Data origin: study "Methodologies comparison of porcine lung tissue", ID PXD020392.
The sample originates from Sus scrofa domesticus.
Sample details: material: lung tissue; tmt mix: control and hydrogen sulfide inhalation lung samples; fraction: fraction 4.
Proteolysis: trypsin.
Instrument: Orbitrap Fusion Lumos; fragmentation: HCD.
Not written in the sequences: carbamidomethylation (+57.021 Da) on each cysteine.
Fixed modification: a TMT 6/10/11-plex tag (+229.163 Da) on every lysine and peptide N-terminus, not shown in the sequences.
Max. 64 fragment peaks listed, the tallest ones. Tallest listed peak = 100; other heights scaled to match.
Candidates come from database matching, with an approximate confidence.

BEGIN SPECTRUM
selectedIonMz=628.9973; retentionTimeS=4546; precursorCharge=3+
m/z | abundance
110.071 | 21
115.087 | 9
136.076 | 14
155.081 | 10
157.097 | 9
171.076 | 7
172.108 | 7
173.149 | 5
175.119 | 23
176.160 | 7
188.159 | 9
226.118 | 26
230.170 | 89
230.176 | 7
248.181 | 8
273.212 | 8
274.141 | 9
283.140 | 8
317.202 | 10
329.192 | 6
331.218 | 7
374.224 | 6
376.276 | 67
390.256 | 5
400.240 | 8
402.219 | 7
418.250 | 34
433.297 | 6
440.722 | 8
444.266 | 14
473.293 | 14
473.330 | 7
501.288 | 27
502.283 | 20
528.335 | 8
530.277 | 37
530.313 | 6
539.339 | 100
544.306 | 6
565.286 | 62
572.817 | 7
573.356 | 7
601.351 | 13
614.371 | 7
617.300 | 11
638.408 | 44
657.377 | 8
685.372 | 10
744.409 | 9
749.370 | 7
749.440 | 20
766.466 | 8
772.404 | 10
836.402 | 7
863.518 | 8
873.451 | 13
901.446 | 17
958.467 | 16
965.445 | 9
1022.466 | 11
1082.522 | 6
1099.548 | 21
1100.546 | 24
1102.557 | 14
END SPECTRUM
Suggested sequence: STM(ox)PSSEGPQVYK
Confidence: almost certain
Elemental formula: C76[13C]8H135N17[15N]2O27S
Theoretical neutral mass: 1883.9705 Da
Precursor error: -0.2 ppm
Intensity explained: 56%
Bonds covered: 11 of 12
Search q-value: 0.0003
Measured neutral mass: 1883.970 Da
Residues the ladder does not order: P4-S5
Peak assignments: {"y1": 376.276, "y2": 539.339, "y3": 638.408, "y4": 766.466, "y5": 863.518, "b1": 317.202, "b2": 418.250, "b3": 565.286, "b5": 749.370, "b6": 836.402, "b7": 965.445, "b8": 1022.466, "y4-NH3": 749.440, "b2-H2O": 400.240, "b3-CH4SO": 501.288, "b5-CH4SO": 685.372, "b6-CH4SO": 772.404, "b7-CH4SO": 901.446, "b8-CH4SO": 958.467, "a2": 390.256, "internal-GPQ": 283.140, "imm. Y": 136.076, "whole tag": 230.170}